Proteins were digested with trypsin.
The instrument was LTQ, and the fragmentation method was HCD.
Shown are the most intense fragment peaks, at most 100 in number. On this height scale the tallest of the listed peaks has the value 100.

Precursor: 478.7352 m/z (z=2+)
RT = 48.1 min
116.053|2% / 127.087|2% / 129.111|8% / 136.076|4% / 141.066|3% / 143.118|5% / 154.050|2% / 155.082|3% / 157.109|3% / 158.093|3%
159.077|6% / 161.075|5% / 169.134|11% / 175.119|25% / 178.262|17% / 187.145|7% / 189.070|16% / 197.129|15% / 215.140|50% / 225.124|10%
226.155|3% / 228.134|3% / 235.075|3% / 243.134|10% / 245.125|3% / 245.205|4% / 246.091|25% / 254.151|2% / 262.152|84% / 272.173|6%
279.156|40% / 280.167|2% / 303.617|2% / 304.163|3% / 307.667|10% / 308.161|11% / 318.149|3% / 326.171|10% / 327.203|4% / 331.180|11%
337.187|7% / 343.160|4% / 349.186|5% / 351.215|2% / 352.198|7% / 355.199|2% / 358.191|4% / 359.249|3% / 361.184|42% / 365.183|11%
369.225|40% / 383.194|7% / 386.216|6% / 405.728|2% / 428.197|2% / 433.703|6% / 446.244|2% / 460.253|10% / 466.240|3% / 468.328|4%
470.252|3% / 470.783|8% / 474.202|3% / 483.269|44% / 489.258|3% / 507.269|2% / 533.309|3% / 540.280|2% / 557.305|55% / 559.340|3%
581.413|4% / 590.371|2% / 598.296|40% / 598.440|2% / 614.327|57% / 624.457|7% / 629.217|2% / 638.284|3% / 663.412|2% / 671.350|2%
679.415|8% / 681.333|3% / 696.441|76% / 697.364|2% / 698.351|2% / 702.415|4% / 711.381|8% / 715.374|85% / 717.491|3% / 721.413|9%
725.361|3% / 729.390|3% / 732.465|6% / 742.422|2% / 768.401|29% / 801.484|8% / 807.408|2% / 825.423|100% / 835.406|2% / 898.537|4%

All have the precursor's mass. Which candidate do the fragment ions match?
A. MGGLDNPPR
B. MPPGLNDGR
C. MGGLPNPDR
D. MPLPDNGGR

Option A. Match counts for b and y ions: 11 for A, 2 for B, 7 for C and 2 for D.

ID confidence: firm
Explained peaks: 157.109 is y1-H2O; 158.093 is y1-NH3; 161.075 is a2; 175.119 is y1; 189.070 is b2; 228.134 is GGL internal; 246.091 is b3; 272.173 is y2; 343.160 is LDN internal; 351.215 is y3-H2O; 352.198 is y3-NH3; 369.225 is y3; 466.240 is y4-NH3; 474.202 is b5; 483.269 is y4; 598.296 is y5; 711.381 is y6; 768.401 is y7; 807.408 is y8-H2O; 825.423 is y8